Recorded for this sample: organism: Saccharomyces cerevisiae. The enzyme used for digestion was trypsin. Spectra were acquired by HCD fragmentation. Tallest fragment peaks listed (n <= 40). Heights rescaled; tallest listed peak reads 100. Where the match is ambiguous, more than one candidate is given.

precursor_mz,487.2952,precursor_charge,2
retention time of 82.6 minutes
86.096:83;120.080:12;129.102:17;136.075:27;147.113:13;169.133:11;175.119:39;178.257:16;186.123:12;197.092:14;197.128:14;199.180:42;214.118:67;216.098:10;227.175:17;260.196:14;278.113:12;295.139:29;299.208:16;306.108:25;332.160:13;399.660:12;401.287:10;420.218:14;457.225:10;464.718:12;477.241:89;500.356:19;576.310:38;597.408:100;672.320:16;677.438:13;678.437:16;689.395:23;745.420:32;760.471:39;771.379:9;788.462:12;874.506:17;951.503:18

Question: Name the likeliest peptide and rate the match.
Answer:
1) VNYPVLIR: 99%

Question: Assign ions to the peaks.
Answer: y1 at 175.12; y3 at 401.29; y4 at 500.36; y5 at 597.41; y5²⁺ at 299.21; y6 at 760.47; y7 at 874.51; b2 at 214.12; b2-NH3 at 197.09; a2 at 186.12; internal PV-CO at 169.13; internal PV at 197.13; internal LI-CO at 199.18; internal LI at 227.18; internal NY at 278.11; immonium L/I at 86.10; immonium Y at 136.08

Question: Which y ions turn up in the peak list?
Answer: y1, y3, y4, y5, y6 and y7.

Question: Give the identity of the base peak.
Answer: m/z 597.408 corresponds to y5, i.e. the last 5 residues (PVLIR), charge 1+.

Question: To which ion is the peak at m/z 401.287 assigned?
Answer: m/z 401.287, ion y3, the last 3 residues (LIR), charge 1+.